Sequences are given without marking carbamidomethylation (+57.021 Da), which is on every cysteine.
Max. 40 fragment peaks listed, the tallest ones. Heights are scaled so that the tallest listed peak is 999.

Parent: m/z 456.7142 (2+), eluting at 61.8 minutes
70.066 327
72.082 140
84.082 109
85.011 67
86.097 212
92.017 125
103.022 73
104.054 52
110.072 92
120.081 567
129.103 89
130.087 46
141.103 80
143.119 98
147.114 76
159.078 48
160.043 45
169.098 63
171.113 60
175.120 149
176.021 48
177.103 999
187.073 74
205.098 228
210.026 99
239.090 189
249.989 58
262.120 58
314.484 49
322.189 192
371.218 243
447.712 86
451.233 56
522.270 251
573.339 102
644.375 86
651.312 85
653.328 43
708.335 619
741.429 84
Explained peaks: 175.120 y1 +R; 322.189 y2 +F; 451.233 y3 +E; 522.270 y4 +A; 651.312 y5 +E; 708.335 y6 +G; 205.098 b2 +GF; 262.120 b3 +G; 177.103 a2; 447.712 precursor-H2O++; 159.078 int(GE-CO); 187.073 int(GE); 120.081 imm. F
Proposed peptide: GFGEAEFR
Conf.: 0.99
Also possible: nothing close
Modifications: none
Calculated monoisotopic mass: 911.4137 Da
Precursor mass error: +0.1 ppm
Cleavages seen: 6 of 7
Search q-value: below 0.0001
Precursor neutral mass: 911.414 Da
Stretches of unproven order: G1-F2

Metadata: Digestion was done with trypsin. The spectra were recorded on Q Exactive.